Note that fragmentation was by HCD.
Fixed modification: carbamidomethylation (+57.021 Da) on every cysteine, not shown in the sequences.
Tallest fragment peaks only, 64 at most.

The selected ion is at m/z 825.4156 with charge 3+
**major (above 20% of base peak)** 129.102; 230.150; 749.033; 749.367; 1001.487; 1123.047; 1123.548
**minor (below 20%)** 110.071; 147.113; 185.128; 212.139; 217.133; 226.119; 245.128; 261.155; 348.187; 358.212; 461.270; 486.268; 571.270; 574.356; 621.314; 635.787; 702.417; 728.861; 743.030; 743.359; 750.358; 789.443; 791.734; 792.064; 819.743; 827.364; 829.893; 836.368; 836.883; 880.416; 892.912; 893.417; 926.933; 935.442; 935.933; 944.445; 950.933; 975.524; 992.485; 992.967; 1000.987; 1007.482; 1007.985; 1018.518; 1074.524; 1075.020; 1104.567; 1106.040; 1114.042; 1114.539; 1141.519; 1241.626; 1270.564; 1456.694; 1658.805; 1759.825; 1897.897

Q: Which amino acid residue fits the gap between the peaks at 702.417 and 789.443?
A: The peaks are 87.026 apart, matching serine (S) with residue mass 87.032.

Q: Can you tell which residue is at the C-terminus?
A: K, lysine.

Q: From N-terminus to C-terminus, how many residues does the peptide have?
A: 21 residues in total.

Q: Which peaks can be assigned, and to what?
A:
  110.071 immonium H
  129.102 y1-H2O
  147.113 y1
  212.139 b2-H2O
  217.133 int(PF-CO)
  230.150 b2
  245.128 int(PF)
  261.155 y2
  348.187 y3
  358.212 b6++
  461.270 y4
  486.268 int(PFLQ)
  574.356 y5
  621.314 y10++
  702.417 y6
  728.861 y12++
  749.033 y19+++
  749.367 y19+++ M+1
  750.358 b13++
  789.443 y7
  791.734 y20+++
  792.064 y20+++ M+1
  819.743 precursor-NH3+++
  829.893 y14++
  880.416 y15++
  935.442 y16-H2O++
  935.933 y16-NH3++
  944.445 y16++
  975.524 y8
  1000.987 y17++
  1001.487 b9-NH3
  1007.482 b17++
  1007.985 b17++ M+1
  1018.518 b9
  1074.524 y18++
  1075.020 y18++ M+1
  1104.567 y9
  1114.042 y19-H2O++
  1114.539 y19-NH3++
  1123.047 y19++
  1123.548 y19++ M+1
  1241.626 y10
  1759.825 y15

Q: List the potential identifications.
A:
1. TKPFLQTSDSQHEWSQLLSNK (99%)